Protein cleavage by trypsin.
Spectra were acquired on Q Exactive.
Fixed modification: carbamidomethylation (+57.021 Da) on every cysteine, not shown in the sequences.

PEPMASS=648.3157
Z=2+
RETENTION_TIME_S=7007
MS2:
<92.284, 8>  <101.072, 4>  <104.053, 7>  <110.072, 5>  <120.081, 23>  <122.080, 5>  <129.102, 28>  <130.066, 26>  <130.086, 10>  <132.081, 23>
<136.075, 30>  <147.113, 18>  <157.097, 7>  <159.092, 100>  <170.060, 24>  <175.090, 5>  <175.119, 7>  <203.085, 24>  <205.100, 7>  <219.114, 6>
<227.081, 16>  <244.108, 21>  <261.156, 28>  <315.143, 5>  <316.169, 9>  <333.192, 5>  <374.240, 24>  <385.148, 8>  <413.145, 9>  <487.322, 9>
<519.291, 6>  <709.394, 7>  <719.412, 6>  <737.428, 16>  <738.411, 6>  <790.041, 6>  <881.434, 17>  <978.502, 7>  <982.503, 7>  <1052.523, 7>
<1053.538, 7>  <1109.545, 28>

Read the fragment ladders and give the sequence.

Precursor: m/z 648.3157; charge: 2+; neutral mass: 1294.617 Da.

y series, C-terminal end first, starting from the mass of water plus a proton (19.018):
y1 147.113: +128.095 = K
y2 261.156: +114.043 = N
y3 374.240: +113.084 = L/I
y4 487.322: +113.082 = L/I
y6 737.428: +250.106 = a gap that could be S + Y
y? 1052.523: +315.095 = an open gap
y? 1109.545: +57.022 = G
End of the y ladder to MH+: 186.08 = W

Stepping through the b ions from the N-terminus, beginning from a proton (1.007):
b2 244.108: +243.101 = a gap that could be D + Q, or E + N, or G + W
b3 315.143: +71.035 = A

Between the cleavages of b 315.143 and y 737.428, by the precursor mass: 244.06 = a gap that could be D + E

So far the sequence reads WGA<244.06><250.106>LLNK, with masses in place of the unread parts. L is written for L/I.

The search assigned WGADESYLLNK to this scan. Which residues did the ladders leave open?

The gap of 244.06 is DE, calculated 244.070.
The gap of 250.106 is SY, calculated 250.095.
Whole peptide: calculated 1294.619 Da, measured 1294.617.

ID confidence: very high
Annotation: y1-H2O (129.102), y1-NH3 (130.086), Y immonium (136.075), y1 (147.113), W immonium (159.092), b2 (244.108), y2 (261.156), b3 (315.143), y3 (374.240), y4 (487.322), y6-H2O (719.412), y6 (737.428), y9 (1052.523), y10 (1109.545)